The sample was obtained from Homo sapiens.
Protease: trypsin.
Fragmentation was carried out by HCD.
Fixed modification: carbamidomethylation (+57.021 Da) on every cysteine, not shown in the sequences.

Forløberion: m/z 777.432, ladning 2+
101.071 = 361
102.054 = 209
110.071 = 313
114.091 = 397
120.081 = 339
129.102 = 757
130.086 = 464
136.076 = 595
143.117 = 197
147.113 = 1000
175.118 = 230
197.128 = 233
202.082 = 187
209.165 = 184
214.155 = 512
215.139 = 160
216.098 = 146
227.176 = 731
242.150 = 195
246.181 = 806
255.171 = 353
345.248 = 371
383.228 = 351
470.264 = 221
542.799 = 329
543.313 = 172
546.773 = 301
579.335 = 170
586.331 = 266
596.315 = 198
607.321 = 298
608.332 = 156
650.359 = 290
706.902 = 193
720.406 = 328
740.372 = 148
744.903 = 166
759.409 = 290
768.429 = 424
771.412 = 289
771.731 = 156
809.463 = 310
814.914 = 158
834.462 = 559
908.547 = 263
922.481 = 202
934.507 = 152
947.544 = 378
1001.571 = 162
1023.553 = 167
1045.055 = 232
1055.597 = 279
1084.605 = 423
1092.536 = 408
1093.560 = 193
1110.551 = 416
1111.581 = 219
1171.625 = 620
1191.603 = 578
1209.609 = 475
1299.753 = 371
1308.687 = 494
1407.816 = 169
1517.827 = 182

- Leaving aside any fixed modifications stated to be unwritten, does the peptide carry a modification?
  Affirmative: acetylation on the N-terminus.

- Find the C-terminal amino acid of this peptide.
  Lysine, symbol K.

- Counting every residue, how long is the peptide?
  A total of 14 residues.

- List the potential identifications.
  (+42.01)-VLQSHISDTSVVVK, probability 99%

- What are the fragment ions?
  y1 = 147.113 | y2 = 246.181 | y1-H2O = 129.102 | a2 = 227.176 | y11 = 1171.625 | b11-H2O = 1191.603 | y8 = 834.462 | internal LQ-CO = 214.155 | b12 = 1308.687 | b11 = 1209.609 | y1-NH3 = 130.086 | parent-H2O²⁺ = 768.429 | y10 = 1084.605 | b10 = 1110.551 | b10-H2O = 1092.536 | a1 = 114.091 | y9 = 947.544 | y3 = 345.248 | immonium Q = 101.071 | b2 = 255.171 | b3 = 383.228 | y10²⁺ = 542.799 | b6 = 720.406 | immonium H = 110.071 | b10-H2O²⁺ = 546.773 | b5 = 607.321 | y12²⁺ = 650.359 | y11²⁺ = 586.331 | b4 = 470.264 | b8 = 922.481 | b11-H2O²⁺ = 596.315 | internal LQ = 242.150 | y13²⁺ = 706.902 | internal QS = 216.098